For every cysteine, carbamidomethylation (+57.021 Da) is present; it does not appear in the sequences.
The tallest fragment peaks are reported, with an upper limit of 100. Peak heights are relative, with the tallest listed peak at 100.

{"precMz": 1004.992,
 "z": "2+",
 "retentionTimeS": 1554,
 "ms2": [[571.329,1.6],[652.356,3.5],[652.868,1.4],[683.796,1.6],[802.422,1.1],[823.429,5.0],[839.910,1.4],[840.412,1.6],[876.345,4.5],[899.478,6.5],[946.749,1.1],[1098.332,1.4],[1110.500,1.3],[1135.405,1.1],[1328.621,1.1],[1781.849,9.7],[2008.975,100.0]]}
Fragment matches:
- y7, 802.422
- y8, 899.478
- b11, 1110.500
- y17, 1781.849
- precursor, 2008.975
Candidate: VQPDADGVQAEPPKEAETK (0.60)
Neutral mass: 2007.969 Da

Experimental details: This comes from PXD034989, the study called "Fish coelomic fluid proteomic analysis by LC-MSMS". Digested with trypsin. Instrument | timsTOF Pro.